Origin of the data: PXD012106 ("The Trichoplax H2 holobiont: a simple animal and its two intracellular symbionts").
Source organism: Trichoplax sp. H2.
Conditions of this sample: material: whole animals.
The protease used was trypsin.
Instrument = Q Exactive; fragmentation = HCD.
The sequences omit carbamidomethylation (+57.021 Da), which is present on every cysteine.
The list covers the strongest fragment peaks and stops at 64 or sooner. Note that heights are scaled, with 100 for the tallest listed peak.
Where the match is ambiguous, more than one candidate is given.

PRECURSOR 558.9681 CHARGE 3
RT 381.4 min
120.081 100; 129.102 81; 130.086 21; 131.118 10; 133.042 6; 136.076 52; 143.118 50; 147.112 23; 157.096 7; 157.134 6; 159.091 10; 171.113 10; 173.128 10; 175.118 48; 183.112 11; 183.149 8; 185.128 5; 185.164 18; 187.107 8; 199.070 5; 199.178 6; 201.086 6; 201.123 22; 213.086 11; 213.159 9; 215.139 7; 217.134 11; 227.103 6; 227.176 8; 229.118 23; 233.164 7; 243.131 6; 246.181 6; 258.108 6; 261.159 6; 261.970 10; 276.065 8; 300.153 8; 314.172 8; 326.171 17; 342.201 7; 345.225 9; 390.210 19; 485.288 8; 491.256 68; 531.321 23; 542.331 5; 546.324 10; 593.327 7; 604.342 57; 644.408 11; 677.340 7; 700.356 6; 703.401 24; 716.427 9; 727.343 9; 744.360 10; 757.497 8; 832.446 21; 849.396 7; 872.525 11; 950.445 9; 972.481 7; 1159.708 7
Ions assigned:
175.12: y1
390.21: y3
491.26: y4
604.34: y5
703.40: y6
832.45: y7
744.36: b8
972.48: b10
727.34: b8-NH3
342.20: internal LVE
136.08: immonium Y
Proposed peptide: GPGNAAYLVEVLTTNR (0.90)
Chemical formula: C73H119N21O24
Matched intensity: 31%
Cleavages seen: 7 of 15
Source protein: Transcriptional regulatory protein (TRIADDRAFT_50096, B3RTD7)
Residues: 91-106